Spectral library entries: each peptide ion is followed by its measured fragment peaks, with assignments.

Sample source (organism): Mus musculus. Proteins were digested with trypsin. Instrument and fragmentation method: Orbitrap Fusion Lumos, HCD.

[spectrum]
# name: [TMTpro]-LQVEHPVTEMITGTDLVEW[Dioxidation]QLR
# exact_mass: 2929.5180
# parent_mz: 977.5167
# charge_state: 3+
m/z (Th),norm. int. (%),annotation
101.280,1.89,
102.055,2.80,imm(E)
107.167,2.37,
110.068,3.88,
110.071,40.58,imm(H)
110.150,1.71,
114.806,1.95,
118.486,2.11,
119.785,1.86,
120.063,2.08,
120.862,2.14,
122.182,2.11,
136.076,5.64,
136.894,2.43,
143.363,2.35,
158.965,2.95,
169.134,14.44,internal PV-CO
175.119,12.49,y(1)
177.550,2.68,
178.255,23.12,
178.265,46.66,
185.668,3.53,
192.568,3.11,
197.128,11.13,internal PV
230.170,6.39,
231.098,7.78,internal TE
235.119,8.37,internal HP
267.110,3.51,internal EH
270.159,3.22,
280.166,10.63,internal PVT-H2O
298.176,6.11,internal PVT
305.214,3.23,cleaved tag
362.138,8.47,internal TEM
409.208,8.89,
416.262,6.51,y(3)
418.300,20.02,b(1)
427.219,24.13,internal PVTE
442.270,17.81,
447.263,3.91,b(5)-H2O++
451.321,10.16,
456.268,58.20,b(5)++
504.796,14.36,b(6)++
519.249,4.00,
540.330,22.49,
546.357,34.13,b(2)
550.001,3.84,
554.328,24.67,b(7)++
558.259,7.50,internal PVTEM
559.332,3.60,
595.847,14.94,b(8)-H2O++
604.853,18.30,b(8)++
617.304,23.75,y(4)-NH3
617.429,5.18,a(3)
623.257,4.13,
634.331,8.42,y(4)
645.426,28.12,b(3)
655.377,5.68,
660.368,21.75,b(9)-H2O++
660.987,3.93,
669.374,46.29,b(9)++
720.894,4.50,
734.891,21.35,b(10)++
746.472,6.84,a(4)
763.371,9.12,y(5)
774.469,100.00,b(4)
791.935,4.60,
832.948,4.18,b(12)-H2O++
862.440,6.52,y(6)
883.538,14.75,a(5)
911.527,46.97,b(5)
913.504,3.51,
975.527,33.67,y(7)
1037.496,3.67,
1038.483,3.59,
1070.518,4.84,y(18)-NH3++
1090.553,10.13,y(8)
1191.599,6.54,y(9)
1200.550,6.57,
1231.598,4.79,y(10)-NH3
1248.621,33.45,y(10)
1305.648,4.09,
1331.652,4.27,y(11)-H2O
1349.670,49.66,y(11)
1386.208,5.13,
1462.760,16.16,y(12)
1589.568,4.38,
1593.794,10.57,y(13)
1594.822,6.24,
1722.831,5.65,y(14)
1823.887,8.96,y(15)
Reliability: 90%

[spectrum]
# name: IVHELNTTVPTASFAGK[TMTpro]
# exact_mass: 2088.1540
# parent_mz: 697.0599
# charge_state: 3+
m/z (Th),norm. int. (%),annotation
102.055,2.52,imm(E)
110.072,6.37,imm(H)
120.081,31.27,imm(F)
136.076,8.69,
149.124,3.25,
149.133,5.56,
149.143,10.12,
149.153,11.74,
149.162,6.66,
149.171,2.84,
149.181,2.42,
171.113,12.81,internal PT-CO
175.119,2.99,
178.053,2.38,
178.260,13.14,
181.097,20.63,internal PT-H2O
191.118,3.31,
198.087,2.53,
199.108,15.82,internal PT
207.113,7.26,internal SF-CO
210.025,3.25,
230.171,16.95,
235.108,4.36,internal SF
242.114,2.75,
250.139,3.33,
252.135,16.99,internal PTA-H2O
267.109,5.82,internal HE
270.145,6.81,internal PTA
288.134,2.98,
305.215,16.95,cleaved tag
318.210,9.17,
321.209,2.60,
323.226,4.67,
339.167,25.13,internal ELN-H2O
339.188,2.48,
350.219,13.08,b(3)
357.177,9.99,internal ELN
362.183,2.65,internal HEL-H2O
366.178,2.77,internal VHE
376.289,5.95,
380.193,3.62,internal HEL
388.289,4.99,
397.189,2.67,
404.284,24.68,
428.224,2.70,
436.736,6.04,
440.284,4.20,
445.741,4.36,b(8)-H2O++
451.320,30.18,y(1)
453.254,2.44,
461.304,8.31,
468.280,15.89,
469.282,22.81,
476.251,2.57,
479.262,18.43,b(4)
494.236,3.55,internal HELN
507.341,2.54,
508.342,100.00,y(2)
509.306,2.78,
532.343,12.88,
538.609,2.97,
541.814,3.11,y(8)++
564.351,3.68,a(5)
564.407,4.15,
578.377,2.70,
579.380,70.95,y(3)
592.346,15.51,b(5)
633.435,21.83,
636.398,7.19,
660.312,2.98,
679.427,21.44,
706.390,14.24,b(6)
726.448,17.91,y(4)
740.358,3.94,
759.383,2.98,
777.391,4.14,
784.494,2.36,
789.425,4.00,b(7)-H2O
795.401,3.14,
807.437,5.38,b(7)
813.481,15.14,y(5)
846.450,2.76,
853.444,2.49,
864.458,3.61,
872.464,12.23,
873.466,12.69,
884.516,5.34,y(6)
890.475,20.03,b(8)-H2O
894.474,3.47,
908.485,11.04,b(8)
962.547,2.35,
963.531,3.96,
971.535,3.79,
972.526,2.83,
979.560,2.85,a(9)
985.562,2.86,y(7)
989.543,27.75,b(9)-H2O
1007.552,15.30,b(9)
1082.616,3.84,y(8)
1083.617,5.38,
Reliability: 99%

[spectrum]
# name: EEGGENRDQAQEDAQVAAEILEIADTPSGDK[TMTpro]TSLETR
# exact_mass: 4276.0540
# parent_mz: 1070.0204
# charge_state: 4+
m/z (Th),norm. int. (%),annotation
101.071,9.01,imm(Q)
103.137,4.86,
112.677,5.94,
124.333,5.46,
125.678,6.64,
156.589,7.18,
158.964,8.62,
168.338,6.87,
175.119,12.74,y(1)
178.263,100.00,
180.346,8.27,
200.103,14.77,internal QA
215.139,9.48,internal EI-CO
219.837,7.94,
227.175,10.72,internal IL
230.170,13.15,
241.082,11.00,b(2)-H2O
243.134,23.78,internal EI
243.619,9.10,
258.107,8.54,internal QE
262.821,9.01,
276.166,29.25,y(2)
314.171,10.16,internal AEI
378.912,10.06,
382.903,8.75,
385.208,12.37,internal AAEI
400.544,8.58,
443.555,8.66,
444.174,15.55,b(8)++
446.109,9.49,
538.291,8.59,
546.638,9.82,
569.842,22.14,y(7)++
572.232,11.53,
578.075,9.58,
610.169,8.35,
706.373,13.40,y(6)
729.787,10.93,b(13)++
740.420,10.32,
747.909,72.12,y(11)++
756.300,15.81,b(14)-H2O++
764.820,11.73,
776.427,12.70,
798.433,96.83,y(12)++
829.340,18.04,b(15)++
855.942,38.23,y(13)++
878.875,21.85,b(16)++
887.355,16.42,b(8)
891.466,69.43,y(14)++
914.386,11.76,b(17)++
948.006,32.32,y(15)++
997.399,15.25,b(9)-H2O
1012.526,45.14,y(16)++
1015.402,15.97,b(9)
1085.450,10.94,
1086.451,19.37,b(10)
1094.612,10.07,
1125.614,17.71,y(18)++
1138.672,12.92,y(7)
1190.127,21.23,y(19)++
1226.150,19.76,
1261.172,22.08,y(21)++
1494.807,29.03,y(11)
1529.605,17.41,b(14)
1906.900,10.48,
Reliability: 99%

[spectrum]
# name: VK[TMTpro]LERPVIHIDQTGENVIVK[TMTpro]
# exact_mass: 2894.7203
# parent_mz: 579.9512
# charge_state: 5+
m/z (Th),norm. int. (%),annotation
110.071,15.91,imm(H)
120.081,5.35,
136.076,5.27,
149.045,15.99,
149.121,4.68,
149.130,9.81,
149.140,13.13,
149.150,26.47,
149.160,13.92,
149.169,7.69,
149.178,5.50,
167.055,24.17,
178.053,11.46,
178.262,26.24,
185.165,9.31,
210.026,8.84,
230.170,22.91,
239.095,8.34,
285.010,5.00,
299.062,5.72,
300.063,9.17,
305.215,19.84,cleaved tag
322.241,37.15,
355.070,5.46,
356.072,11.80,
357.068,8.54,
358.070,11.46,
359.029,5.09,
360.029,12.52,
384.151,5.33,
388.289,10.97,
402.161,6.35,internal DQTG
418.995,4.95,
419.997,12.92,
424.289,11.03,
433.274,4.54,
450.319,6.14,
451.321,91.58,y(1)
452.284,45.94,
459.629,15.51,b(9)+++
461.301,6.12,
465.808,7.60,b(5)++
469.310,10.58,
475.005,9.86,
476.005,35.09,
494.016,7.37,
530.321,5.35,
535.667,19.57,b(11)+++
541.341,9.38,
541.677,10.58,
547.843,8.49,
548.348,15.30,
550.389,100.00,y(2)
552.348,19.55,
562.350,27.99,
563.867,6.31,b(7)++
564.406,6.43,
569.022,6.00,
597.038,5.02,
603.035,4.52,
606.029,13.36,
606.414,5.05,
612.036,7.84,b(13)+++
612.367,13.20,b(13)+++ M+1
616.367,4.96,
620.411,29.73,b(8)++
621.712,4.40,
625.037,9.88,
625.372,16.54,
631.042,18.99,b(14)+++
663.477,15.85,y(3)
664.726,8.62,
665.060,14.29,
668.056,8.56,
674.056,37.91,b(15)+++
674.939,6.44,
688.939,43.24,b(9)++
697.064,8.74,
701.061,6.51,
703.074,5.99,
703.464,10.14,
706.393,15.77,
712.070,38.41,b(16)+++
745.094,8.93,b(17)+++
745.489,17.05,b(10)++
745.762,9.89,
745.980,15.12,
789.457,5.04,
789.965,5.53,
791.464,5.17,
791.969,13.94,
802.994,25.19,b(11)++
853.026,5.59,
867.027,9.19,b(12)++
867.525,11.84,b(12)++ M+1
1002.600,4.37,
1003.598,8.04,
1005.604,6.99,
1011.081,6.31,
1068.106,4.94,
Reliability: 99%